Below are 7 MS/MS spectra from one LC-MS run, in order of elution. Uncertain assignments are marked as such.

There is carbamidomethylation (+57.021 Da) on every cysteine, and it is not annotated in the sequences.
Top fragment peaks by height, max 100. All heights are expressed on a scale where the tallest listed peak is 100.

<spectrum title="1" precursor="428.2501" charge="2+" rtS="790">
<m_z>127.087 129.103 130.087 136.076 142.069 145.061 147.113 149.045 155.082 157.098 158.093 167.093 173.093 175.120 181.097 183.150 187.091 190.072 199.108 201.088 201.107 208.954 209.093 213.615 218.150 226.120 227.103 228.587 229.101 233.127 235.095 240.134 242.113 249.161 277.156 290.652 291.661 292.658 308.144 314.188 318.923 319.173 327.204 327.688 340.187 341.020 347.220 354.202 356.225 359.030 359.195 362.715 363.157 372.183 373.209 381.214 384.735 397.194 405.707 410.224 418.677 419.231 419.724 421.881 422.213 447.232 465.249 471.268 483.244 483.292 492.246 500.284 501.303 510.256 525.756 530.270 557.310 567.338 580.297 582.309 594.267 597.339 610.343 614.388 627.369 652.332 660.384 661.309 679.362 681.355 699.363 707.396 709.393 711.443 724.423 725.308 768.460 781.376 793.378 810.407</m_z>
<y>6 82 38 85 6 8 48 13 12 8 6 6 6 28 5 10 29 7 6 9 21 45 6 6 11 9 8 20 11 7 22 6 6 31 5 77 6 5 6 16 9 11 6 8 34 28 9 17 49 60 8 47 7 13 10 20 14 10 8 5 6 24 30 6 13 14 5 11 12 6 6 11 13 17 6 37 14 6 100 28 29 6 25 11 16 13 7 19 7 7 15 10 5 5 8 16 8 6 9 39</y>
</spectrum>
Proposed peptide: SGPIKPEK (0.90)
Calculated monoisotopic mass: 854.4862 Da
Mass error: -0.6 ppm
Matched intensity: 18%
Cleavages seen: 6 of 7
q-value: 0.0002
Organism: Homo sapiens
Fragment annotation: 129.103 -> y1-18, 130.087 -> y1-17, 145.061 -> b2, 147.113 -> y1, 242.113 -> b3, 347.220 -> y6-18^2+, 356.225 -> y6^2+, 373.209 -> y3, 384.735 -> y7^2+, 483.292 -> b5, 501.303 -> y4, 614.388 -> y5, 709.393 -> b7, 711.443 -> y6, 768.460 -> y7
Likely co-fragmented peptide: KNKEEAAEYAK (3+, m/z 427.55): 218.150 -> y2, 381.214 -> y3, 500.284 -> b4, 510.256 -> y4, 652.332 -> y6, 781.376 -> y7

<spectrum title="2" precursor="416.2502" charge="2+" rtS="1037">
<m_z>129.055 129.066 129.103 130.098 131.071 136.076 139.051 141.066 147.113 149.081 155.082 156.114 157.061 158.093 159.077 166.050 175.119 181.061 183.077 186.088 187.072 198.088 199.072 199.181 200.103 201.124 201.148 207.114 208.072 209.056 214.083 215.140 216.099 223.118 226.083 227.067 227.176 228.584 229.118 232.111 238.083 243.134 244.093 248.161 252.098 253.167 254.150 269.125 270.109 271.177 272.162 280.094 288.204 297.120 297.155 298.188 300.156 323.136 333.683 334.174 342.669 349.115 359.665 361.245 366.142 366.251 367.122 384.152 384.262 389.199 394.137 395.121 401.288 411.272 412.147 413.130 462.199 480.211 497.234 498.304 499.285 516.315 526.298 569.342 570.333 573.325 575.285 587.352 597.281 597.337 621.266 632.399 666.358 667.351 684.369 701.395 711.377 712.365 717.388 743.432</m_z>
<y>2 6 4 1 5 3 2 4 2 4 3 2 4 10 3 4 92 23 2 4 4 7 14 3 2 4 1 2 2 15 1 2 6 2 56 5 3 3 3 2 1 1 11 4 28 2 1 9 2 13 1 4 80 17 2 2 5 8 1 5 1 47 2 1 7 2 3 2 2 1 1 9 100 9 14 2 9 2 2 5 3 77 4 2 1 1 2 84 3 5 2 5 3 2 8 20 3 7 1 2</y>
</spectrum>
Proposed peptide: AQSLAITK (0.85) / something unlisted (0.15)
Calculated monoisotopic mass: 830.4862 Da
Mass error: -0.4 ppm
Matched intensity: 3%
Cleavages seen: 4 of 7
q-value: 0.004
Organism: Homo sapiens
Fragment annotation: 129.103 -> y1-18, 147.113 -> y1, 183.077 -> b2-17, 200.103 -> b2, 248.161 -> y2, 269.125 -> b3-18, 270.109 -> b3-17, 361.245 -> y3, 632.399 -> y6, 743.432 -> y7-17

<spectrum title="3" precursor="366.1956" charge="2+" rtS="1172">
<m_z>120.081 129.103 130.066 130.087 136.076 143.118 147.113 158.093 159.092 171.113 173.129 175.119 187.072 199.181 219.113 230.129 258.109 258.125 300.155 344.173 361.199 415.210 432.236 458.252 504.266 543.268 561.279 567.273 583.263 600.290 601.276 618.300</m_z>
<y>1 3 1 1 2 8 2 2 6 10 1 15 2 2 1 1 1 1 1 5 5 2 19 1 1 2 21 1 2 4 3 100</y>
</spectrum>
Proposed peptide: none found

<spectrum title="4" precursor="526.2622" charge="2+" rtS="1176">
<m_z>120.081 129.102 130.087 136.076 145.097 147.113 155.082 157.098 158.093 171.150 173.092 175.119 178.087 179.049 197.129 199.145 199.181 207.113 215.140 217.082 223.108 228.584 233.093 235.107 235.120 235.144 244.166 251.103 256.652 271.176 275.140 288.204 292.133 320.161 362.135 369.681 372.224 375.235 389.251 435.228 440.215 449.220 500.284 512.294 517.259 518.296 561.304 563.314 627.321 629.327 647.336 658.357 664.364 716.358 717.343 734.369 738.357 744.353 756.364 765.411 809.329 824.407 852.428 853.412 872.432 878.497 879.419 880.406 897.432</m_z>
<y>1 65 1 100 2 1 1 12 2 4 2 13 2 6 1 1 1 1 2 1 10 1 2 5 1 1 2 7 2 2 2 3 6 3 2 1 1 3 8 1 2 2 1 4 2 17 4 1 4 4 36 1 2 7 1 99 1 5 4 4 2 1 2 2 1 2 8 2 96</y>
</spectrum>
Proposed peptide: [Gln->pyro-Glu]-QALEDHSIR (0.90)
Calculated monoisotopic mass: 1050.5094 Da
Mass error: +0.4 ppm
Matched intensity: 7%
Cleavages seen: 7 of 8
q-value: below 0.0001
Organism: Homo sapiens
Fragment annotation: 155.082 -> a2, 158.093 -> y1-17, 175.119 -> y1, 256.652 -> y4^2+, 271.176 -> y2-17, 288.204 -> y2, 369.681 -> y6-18^2+, 375.235 -> y3, 435.228 -> y7^2+, 512.294 -> y4, 517.259 -> parent-18^2+, 627.321 -> y5, 738.357 -> y6-18, 756.364 -> y6, 852.428 -> y7-17

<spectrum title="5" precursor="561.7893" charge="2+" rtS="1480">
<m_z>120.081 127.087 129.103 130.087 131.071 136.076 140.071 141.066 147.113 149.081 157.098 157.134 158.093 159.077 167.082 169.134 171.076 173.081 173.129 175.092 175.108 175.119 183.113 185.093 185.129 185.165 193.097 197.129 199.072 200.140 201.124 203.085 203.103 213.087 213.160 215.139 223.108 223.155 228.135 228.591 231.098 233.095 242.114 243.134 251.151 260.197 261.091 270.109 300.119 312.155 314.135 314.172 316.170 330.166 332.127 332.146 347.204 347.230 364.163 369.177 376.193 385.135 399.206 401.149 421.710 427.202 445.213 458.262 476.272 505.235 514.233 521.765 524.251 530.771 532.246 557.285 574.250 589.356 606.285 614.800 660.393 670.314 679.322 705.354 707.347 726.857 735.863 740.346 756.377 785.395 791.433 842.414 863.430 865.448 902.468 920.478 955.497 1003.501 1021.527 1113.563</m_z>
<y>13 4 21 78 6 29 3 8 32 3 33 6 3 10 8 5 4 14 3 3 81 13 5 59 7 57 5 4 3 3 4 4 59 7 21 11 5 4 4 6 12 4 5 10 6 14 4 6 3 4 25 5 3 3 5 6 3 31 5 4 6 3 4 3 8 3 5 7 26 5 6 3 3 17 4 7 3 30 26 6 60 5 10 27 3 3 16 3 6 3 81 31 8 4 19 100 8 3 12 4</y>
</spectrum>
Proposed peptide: TTEMALESLK (0.99)
Calculated monoisotopic mass: 1121.5638 Da
Mass error: +0.2 ppm
Matched intensity: 61%
Cleavages seen: 9 of 9
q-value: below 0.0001
Organism: Homo sapiens
Fragment annotation: 129.103 -> y1-18, 130.087 -> y1-17, 147.113 -> y1, 157.134 -> int. AL-28, 173.129 -> int. SL-28, 175.092 -> int. MA-28, 175.108 -> a2, 183.113 -> int. SL-18, 185.093 -> b2-18, 185.129 -> int. AL, 201.124 -> int. SL, 203.085 -> int. MA, 203.103 -> b2, 213.087 -> int. TE-18, 215.139 -> int. LE-28, 231.098 -> int. TE, 233.095 -> int. EM-28, 243.134 -> int. LE, 260.197 -> y2, 261.091 -> int. EM, 312.155 -> int. LES-18, 314.135 -> b3-18, 314.172 -> int. ALE, 316.170 -> int. MAL, 330.166 -> int. LES, 332.127 -> int. EMA, 332.146 -> b3, 347.230 -> y3, 445.213 -> int. EMAL, 458.262 -> y4-18, 476.272 -> y4, 589.356 -> y5, 660.393 -> y6, 791.433 -> y7, 902.468 -> y8-18, 920.478 -> y8, 1021.527 -> y9

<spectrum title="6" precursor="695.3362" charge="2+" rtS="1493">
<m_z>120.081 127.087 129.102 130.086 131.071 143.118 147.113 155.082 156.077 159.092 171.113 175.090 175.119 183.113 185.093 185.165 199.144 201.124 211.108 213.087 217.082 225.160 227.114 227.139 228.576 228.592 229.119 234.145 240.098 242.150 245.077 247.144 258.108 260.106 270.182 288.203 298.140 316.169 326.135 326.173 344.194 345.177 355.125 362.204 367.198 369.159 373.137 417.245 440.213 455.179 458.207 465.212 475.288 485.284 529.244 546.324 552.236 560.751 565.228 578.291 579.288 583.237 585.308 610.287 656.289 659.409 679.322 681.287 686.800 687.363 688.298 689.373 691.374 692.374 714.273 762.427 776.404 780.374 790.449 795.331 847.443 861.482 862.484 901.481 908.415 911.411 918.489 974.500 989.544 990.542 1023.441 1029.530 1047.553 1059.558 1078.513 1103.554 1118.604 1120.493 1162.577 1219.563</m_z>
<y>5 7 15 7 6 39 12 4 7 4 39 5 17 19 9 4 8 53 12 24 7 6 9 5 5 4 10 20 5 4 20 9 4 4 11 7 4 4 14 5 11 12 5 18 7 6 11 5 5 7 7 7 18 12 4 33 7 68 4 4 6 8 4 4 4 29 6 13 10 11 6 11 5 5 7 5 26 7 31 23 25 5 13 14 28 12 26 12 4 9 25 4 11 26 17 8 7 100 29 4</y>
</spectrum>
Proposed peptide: GIVPDLNSECASK (0.99)
Calculated monoisotopic mass: 1388.6606 Da
Mass error: -2.0 ppm
Matched intensity: 34%
Cleavages seen: 9 of 12
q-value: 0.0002
Organism: Homo sapiens
Fragment annotation: 129.102 -> y1-18, 130.086 -> y1-17, 143.118 -> a2, 147.113 -> y1, 171.113 -> b2, 234.145 -> y2, 270.182 -> b3, 326.173 -> int. PDL, 440.213 -> int. PDLN, 465.212 -> y4, 552.236 -> y10-17^2+, 560.751 -> y10^2+, 610.287 -> y11^2+, 656.289 -> int. PDLNSE, 681.287 -> y6, 691.374 -> b7-18, 795.331 -> y7, 908.415 -> y8, 1023.441 -> y9, 1120.493 -> y10, 1219.563 -> y11

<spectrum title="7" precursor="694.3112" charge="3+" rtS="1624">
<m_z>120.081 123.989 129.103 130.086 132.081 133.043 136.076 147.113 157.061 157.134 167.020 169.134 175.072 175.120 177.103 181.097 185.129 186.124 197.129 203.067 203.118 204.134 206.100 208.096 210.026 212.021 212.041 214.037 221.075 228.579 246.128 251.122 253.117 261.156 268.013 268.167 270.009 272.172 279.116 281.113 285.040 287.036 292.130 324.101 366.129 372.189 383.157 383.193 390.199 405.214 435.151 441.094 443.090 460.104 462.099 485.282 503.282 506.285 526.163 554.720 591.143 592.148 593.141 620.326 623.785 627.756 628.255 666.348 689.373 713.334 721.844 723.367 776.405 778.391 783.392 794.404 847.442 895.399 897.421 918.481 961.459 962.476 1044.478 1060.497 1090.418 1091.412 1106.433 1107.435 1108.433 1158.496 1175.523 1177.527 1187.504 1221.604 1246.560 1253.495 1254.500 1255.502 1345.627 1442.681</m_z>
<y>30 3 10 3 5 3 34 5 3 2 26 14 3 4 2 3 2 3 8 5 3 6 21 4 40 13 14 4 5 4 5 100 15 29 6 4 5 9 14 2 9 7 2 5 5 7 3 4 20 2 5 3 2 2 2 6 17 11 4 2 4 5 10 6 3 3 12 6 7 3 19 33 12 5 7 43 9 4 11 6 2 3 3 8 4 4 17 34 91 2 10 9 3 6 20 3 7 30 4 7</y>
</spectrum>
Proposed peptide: SDYCLPVADYNYNPHPR (0.99)
Calculated monoisotopic mass: 2079.9109 Da
Mass error: +0.4 ppm
Matched intensity: 16%
Cleavages seen: 13 of 16
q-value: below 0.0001
Organism: Homo sapiens
Fragment annotation: 133.043 -> Imm-C(cam), 136.076 -> Imm-Y, 175.072 -> a2, 175.120 -> y1, 203.067 -> b2, 272.172 -> y2, 366.129 -> b3, 506.285 -> y4, 526.163 -> b4, 620.326 -> y5, 623.785 -> y10^2+, 713.334 -> y12-17^2+, 721.844 -> y12^2+, 778.391 -> y13^2+, 783.392 -> y6, 1060.497 -> y8, 1158.496 -> y9-17, 1175.523 -> y9, 1246.560 -> y10, 1345.627 -> y11, 1442.681 -> y12

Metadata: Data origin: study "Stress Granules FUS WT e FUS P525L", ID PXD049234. This sample is of Homo sapiens origin. The study characterises the protein content of stress granules in a neural human cell model carrying wild-type FUS or the ALS-linked FUS P525L mutant. Stress granules induced by arsenite were immunoprecipitated through GFP-tagged G3BP1, with beads-only controls, in triplicate. Conditions of this sample: material: stress granule immunoprecipitate; genotype: FUS P525L; treatment: anti-GFP pull-down (GFP-G3BP1); stress: sodium arsenite 0.5 mM. Proteolytic enzyme: trypsin. Tandem mass spectra were obtained on Orbitrap Exploris 480 by means of HCD fragmentation.